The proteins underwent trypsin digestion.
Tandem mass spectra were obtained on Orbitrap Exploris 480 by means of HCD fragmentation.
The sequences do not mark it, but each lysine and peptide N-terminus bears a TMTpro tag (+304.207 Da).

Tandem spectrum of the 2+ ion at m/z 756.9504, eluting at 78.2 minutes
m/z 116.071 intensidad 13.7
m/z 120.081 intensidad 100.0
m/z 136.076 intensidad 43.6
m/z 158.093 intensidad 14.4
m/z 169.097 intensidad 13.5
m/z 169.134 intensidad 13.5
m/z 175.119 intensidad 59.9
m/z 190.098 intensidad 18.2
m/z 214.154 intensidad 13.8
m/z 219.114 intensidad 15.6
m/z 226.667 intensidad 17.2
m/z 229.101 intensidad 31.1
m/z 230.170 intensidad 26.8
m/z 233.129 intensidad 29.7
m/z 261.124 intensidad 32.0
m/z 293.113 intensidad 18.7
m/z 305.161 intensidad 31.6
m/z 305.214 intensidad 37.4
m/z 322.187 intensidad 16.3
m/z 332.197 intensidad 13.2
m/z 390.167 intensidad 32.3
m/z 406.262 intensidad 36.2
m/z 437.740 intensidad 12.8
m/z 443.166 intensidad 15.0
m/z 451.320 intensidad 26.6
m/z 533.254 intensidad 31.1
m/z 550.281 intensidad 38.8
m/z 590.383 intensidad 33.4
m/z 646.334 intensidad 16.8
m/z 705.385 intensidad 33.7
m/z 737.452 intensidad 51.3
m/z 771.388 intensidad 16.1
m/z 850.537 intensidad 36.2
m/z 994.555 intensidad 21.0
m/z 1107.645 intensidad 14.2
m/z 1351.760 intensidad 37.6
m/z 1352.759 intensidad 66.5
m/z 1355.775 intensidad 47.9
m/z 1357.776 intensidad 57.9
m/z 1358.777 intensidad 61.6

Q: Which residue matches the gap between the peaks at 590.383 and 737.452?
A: With a residue mass of 147.068, phenylalanine (F) matches the gap of 147.069.

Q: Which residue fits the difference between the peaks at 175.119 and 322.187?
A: That is a gap of 147.068, so it matches phenylalanine (F) (residue mass 147.068).

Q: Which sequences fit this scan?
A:
1. TIAFLLPMFR [0.99]

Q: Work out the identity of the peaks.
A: imm(F) (120.08), y1-NH3 (158.09), y1 (175.12), int AF (219.11), int PM (229.10), y2-NH3 (305.16), cleaved tag (305.21), y2 (322.19), int IAF (332.20), b1 (406.26), y4-NH3 (533.25), y4 (550.28), b3 (590.38), y5-NH3 (646.33), b4 (737.45), b5 (850.54), y8 (994.56), y9 (1107.65)

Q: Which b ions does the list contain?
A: b1, b3, b4 and b5.

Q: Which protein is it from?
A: Probable ATP-dependent RNA helicase DDX46 (DDX46, Q7L014), residues 423 to 432.

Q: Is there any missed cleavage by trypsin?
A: Missed cleavages: none.

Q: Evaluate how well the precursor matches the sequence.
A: We calculate m/z 756.9502, so the error is +0.2 ppm.